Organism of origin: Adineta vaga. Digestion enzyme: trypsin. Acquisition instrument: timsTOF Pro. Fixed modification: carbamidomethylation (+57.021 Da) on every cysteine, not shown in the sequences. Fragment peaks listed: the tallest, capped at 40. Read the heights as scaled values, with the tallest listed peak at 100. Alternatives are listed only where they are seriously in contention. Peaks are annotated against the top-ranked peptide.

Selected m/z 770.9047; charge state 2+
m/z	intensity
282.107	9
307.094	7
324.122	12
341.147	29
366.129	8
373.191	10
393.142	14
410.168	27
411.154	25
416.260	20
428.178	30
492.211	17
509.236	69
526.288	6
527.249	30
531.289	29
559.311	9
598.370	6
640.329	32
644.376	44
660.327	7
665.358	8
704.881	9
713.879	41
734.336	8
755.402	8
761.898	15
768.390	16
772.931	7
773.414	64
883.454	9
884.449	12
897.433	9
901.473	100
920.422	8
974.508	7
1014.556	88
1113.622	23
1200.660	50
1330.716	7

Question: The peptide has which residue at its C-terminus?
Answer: Arginine (R)

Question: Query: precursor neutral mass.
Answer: M = (m/z − 1.00728) × 2 = 1539.795 Da.

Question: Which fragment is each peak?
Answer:
m/z 416.260: y3 +IQR
m/z 531.289: y4 +D
m/z 644.376: y5 +L
m/z 773.414: y6 +E
m/z 901.473: y7 +Q
m/z 1014.556: y8 +L
m/z 1113.622: y9 +V
m/z 1200.660: y10 +S
m/z 665.358: y11^2 +E
m/z 713.879: y12^2 +P
m/z 341.147: b3 +NPE
m/z 428.178: b4 +S
m/z 527.249: b5 +V
m/z 640.329: b6 +L
m/z 768.390: b7 +Q
m/z 897.433: b8 +E
m/z 755.402: y6-18
m/z 883.454: y7-18
m/z 884.449: y7-17
m/z 704.881: y12-18^2
m/z 324.122: b3-17
m/z 410.168: b4-18
m/z 411.154: b4-17
m/z 509.236: b5-18
m/z 761.898: prec-18^2
m/z 526.288: int PESVL

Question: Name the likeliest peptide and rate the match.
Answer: NPESVLQELDIQR
Conf.: high, 99%

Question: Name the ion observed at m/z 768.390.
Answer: m/z 768.390 is labelled b7, which refers to the first 7 residues (NPESVLQ), charge 1+.